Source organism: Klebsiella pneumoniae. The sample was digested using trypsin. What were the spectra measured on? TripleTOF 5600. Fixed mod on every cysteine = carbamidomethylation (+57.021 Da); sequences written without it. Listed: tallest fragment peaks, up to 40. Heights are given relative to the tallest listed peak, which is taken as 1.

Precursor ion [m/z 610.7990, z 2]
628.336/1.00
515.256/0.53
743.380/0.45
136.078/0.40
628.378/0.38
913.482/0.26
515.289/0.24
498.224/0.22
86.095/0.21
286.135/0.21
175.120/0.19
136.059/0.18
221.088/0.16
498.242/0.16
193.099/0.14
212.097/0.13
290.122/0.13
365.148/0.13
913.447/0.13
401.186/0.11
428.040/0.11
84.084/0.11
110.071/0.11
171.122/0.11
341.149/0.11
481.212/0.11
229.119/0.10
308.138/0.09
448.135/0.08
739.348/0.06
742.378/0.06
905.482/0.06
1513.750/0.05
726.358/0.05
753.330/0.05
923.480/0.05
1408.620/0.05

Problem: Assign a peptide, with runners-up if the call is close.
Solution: SGYGLDLPNER 99%

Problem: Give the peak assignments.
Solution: [(628.336, "y5"), (515.256, "y4"), (743.380, "y6"), (136.078, "imm(Y)"), (913.482, "y8"), (498.224, "y4-NH3"), (86.095, "imm(L/I)"), (175.120, "y1"), (290.122, "b3-H2O"), (365.148, "b4"), (401.186, "y3-NH3"), (341.149, "internal PNE"), (229.119, "internal LD"), (726.358, "y6-NH3")]

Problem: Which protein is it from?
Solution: Imidazolonepropionase (hutI, A6T6K7), residues 142 to 152.

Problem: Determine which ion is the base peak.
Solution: m/z 628.336 corresponds to y5, i.e. the last 5 residues (LPNER), charge 1+.